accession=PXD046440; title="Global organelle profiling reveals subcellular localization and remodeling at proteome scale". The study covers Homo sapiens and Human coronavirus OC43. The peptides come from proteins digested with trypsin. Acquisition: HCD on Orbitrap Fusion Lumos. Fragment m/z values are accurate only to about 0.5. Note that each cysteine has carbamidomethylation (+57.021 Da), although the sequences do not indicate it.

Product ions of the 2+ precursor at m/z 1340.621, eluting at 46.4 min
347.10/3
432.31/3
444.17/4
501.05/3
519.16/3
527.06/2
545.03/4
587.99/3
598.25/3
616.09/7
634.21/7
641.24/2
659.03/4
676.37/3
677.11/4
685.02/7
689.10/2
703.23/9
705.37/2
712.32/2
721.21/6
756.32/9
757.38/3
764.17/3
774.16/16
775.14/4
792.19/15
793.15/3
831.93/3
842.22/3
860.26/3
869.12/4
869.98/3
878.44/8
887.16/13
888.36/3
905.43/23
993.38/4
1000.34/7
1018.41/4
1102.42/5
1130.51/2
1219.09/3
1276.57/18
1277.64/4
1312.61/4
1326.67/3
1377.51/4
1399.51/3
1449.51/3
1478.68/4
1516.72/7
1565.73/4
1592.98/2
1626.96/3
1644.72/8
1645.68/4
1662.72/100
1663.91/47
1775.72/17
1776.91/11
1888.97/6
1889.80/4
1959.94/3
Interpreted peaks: 347.10 -> b4, 432.31 -> y4, 444.17 -> b5-H2O, 545.03 -> b6-H2O, 616.09 -> b7-H2O, 634.21 -> b7, 676.37 -> y6, 703.23 -> b8-H2O, 721.21 -> b8, 764.17 -> a9, 792.19 -> b9, 793.15 -> b9 iso1, 831.93 -> y16^2, 860.26 -> y8-H2O, 878.44 -> y8, 887.16 -> b10-H2O, 905.43 -> b10, 993.38 -> y9, 1000.34 -> b11-H2O, 1018.41 -> b11, 1276.57 -> y12, 1277.64 -> y12 iso1, 1377.51 -> y13, 1478.68 -> y14, 1565.73 -> y15, 1644.72 -> y16-H2O, 1662.72 -> y16, 1663.91 -> y16 iso1, 1775.72 -> y17, 1776.91 -> y17 iso1, 1888.97 -> y18, 1959.94 -> y19
Putative IDs: {"DSGSDTASAIIPSTTPSVDSDDESVVK": "near certain"}
Modifications: none
Chemical formula: C109H178N28O50
Calculated monoisotopic mass: 2679.2247 Da
Intensity explained: 74%
Bond coverage: 14 of 26
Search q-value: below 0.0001
Protein match: Rab11 family-interacting protein 1 (RAB11FIP1, Q6WKZ4)
Position in protein: 183-209
Precursor neutral mass: 2679.227 Da
Order taken from the database: D1-S4, D5-A7, P16-V18, S20-D21, D22-E23, S24-K27